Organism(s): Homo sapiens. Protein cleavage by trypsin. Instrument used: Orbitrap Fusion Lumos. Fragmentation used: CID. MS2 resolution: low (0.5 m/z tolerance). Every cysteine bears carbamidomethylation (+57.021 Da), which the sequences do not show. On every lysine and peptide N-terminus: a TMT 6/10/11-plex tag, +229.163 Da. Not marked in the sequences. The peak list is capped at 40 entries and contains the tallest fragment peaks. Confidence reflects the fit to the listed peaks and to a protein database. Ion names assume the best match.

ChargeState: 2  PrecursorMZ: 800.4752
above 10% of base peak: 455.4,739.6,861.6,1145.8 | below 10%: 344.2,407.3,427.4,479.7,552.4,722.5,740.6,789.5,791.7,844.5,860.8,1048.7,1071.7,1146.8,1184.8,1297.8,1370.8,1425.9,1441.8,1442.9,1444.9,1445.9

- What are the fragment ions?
  427.4 a2; 455.4 b2; 552.4 b3; 722.5 y6-NH3; 739.6 y6; 740.6 y6 13C; 791.7 precursor-H2O^2+; 844.5 b6-NH3; 861.6 b6; 1048.7 y9; 1071.7 b8; 1145.8 y10; 1146.8 y10 13C; 1184.8 b9; 1297.8 b10; 1425.9 b11

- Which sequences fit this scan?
  PQPPPDPLLLQR
Estimated probability: 99%
Next best: nothing close

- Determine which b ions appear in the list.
  b2, b3, b6, b8, b9, b10 and b11.

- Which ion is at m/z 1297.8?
  You are looking at b10 at m/z 1297.8, which corresponds to the first 10 residues (PQPPPDPLLL), charge 1+.